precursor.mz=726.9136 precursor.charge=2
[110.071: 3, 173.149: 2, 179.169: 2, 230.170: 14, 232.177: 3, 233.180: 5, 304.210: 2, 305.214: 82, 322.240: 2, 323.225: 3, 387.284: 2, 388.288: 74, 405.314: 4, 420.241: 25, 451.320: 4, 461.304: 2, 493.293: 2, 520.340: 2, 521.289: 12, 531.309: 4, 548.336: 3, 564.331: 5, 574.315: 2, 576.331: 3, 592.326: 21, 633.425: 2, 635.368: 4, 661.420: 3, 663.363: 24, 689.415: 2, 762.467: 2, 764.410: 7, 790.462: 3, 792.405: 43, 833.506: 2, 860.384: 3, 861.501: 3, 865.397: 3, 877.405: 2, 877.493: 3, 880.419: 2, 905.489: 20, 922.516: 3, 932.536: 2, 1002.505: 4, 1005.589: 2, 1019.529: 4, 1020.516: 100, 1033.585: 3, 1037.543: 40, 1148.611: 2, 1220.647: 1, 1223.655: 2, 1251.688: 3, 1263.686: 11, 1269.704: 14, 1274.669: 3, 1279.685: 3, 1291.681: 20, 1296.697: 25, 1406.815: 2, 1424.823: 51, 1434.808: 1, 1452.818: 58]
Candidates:
1) (tmtpro)-DTAAELD(-h2o)K(tmtpro) 90%
Chemical formula: C51[13C]14H107N11[15N]4O21
Precursor error: +0.6 ppm
Matched intensity: 44%
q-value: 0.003
Fragment annotation: 305.214 -> intact tag; 420.241 -> b1; 451.320 -> y1; 493.293 -> a2; 521.289 -> b2; 531.309 -> y2-NH3; 548.336 -> y2; 564.331 -> a3; 574.315 -> b3-H2O; 592.326 -> b3; 635.368 -> a4; 661.420 -> y3; 663.363 -> b4; 764.410 -> a5; 790.462 -> y4; 792.405 -> b5; 861.501 -> y5; 877.493 -> a6; 905.489 -> b6; 932.536 -> y6; 1002.505 -> b7; 1033.585 -> y7; 1452.818 -> precursor

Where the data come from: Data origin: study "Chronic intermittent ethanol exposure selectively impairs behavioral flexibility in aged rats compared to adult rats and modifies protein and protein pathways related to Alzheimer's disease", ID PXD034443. Taxonomy: Rattus norvegicus. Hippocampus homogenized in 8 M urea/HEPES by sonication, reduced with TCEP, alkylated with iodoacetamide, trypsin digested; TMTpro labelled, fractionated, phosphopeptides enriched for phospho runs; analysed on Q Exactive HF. The sample: material: hippocampus; time: young adult (8 weeks old at start); tmt mix: ethanol gavage and water gavage rats; fraction: 19. Cleavage enzyme: trypsin. Instrument | Q Exactive HF.